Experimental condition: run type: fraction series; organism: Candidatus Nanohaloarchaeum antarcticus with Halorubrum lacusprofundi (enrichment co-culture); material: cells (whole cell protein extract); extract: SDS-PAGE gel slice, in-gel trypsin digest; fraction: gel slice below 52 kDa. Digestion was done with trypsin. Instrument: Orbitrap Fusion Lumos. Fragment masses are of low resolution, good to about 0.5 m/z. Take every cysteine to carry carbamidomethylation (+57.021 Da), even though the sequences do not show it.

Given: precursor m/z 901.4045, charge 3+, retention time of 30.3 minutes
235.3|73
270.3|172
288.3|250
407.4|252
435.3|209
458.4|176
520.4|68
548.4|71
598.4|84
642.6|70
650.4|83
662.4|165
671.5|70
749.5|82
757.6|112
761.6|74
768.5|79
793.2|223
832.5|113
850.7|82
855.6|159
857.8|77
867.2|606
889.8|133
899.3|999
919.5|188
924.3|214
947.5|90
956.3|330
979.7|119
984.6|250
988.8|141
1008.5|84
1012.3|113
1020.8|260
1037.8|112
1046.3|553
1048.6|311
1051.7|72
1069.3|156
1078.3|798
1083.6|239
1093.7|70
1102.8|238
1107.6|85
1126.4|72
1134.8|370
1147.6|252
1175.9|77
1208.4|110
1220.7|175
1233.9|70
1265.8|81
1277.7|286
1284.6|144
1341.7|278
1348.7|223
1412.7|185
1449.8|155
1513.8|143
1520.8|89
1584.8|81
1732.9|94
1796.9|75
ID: ATDFIDENPDATAGHVESGIGM(ox)PADR
How sure: very high, 99%
Lower-ranked matches: nothing close
Modified residues: oxidation on M22
Precursor mass error: -0.3 ppm
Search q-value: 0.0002
Observed mass: 2701.192 Da
Peak labels: b3 = 288.3; b4 = 435.3; y4 = 458.4; a5 = 520.4; b5 = 548.4; y6 = 662.4; y13²⁺ = 671.5; y15²⁺ = 757.6; y16²⁺ = 793.2; y8 = 832.5; y17²⁺ = 850.7; y18²⁺ = 899.3; y9 = 919.5; y19²⁺ = 956.3; y20²⁺ or b20²⁺ = 1020.8; y10 = 1048.6; y21-H2O²⁺ = 1069.3; y21²⁺ = 1078.3; y22²⁺ = 1134.8; y11 = 1147.6; y23²⁺ = 1208.4; y24²⁺ = 1265.8; y12 = 1284.6; y13 = 1341.7; y14 = 1412.7; y15 = 1513.8; y16 = 1584.8; y18 = 1796.9